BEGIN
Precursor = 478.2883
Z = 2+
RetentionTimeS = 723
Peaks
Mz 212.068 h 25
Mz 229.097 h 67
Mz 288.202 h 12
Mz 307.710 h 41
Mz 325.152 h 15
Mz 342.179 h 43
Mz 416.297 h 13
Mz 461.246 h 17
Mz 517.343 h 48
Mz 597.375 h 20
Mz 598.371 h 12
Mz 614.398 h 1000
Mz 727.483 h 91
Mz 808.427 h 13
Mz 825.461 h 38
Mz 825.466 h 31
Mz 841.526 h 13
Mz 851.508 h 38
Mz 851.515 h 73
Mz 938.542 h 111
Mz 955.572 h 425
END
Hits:
  NNIPTKLR, 99%
Elemental formula: C41H74N14O12
Theoretical neutral mass: 954.5611 Da
Precursor mass error: +1.0 ppm
Share of listed intensity explained: 83%
Bond coverage: 6 of 7
Protein match: Fibrinogen beta chain (FGB, P02676)
Residues: 166-173
Species: Bos taurus
Order not shown by the fragments: L7-R8
Fragment annotation: 212.068 is b2-NH3, 229.097 is b2, 288.202 is y2, 325.152 is b3-NH3, 342.179 is b3, 416.297 is y3, 517.343 is y4, 597.375 is y5-NH3, 614.398 is y5, 727.483 is y6, 841.526 is y7, 955.572 is p

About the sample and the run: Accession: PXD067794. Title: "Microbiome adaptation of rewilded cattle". Biological source: Bos taurus. Experimental condition: material: feces; setting: rewilded free-ranging herd, forest and coastal foraging; extract: microbial cell protein, in-gel tryptic digest. Digestion: trypsin. Instrument = timsTOF Pro.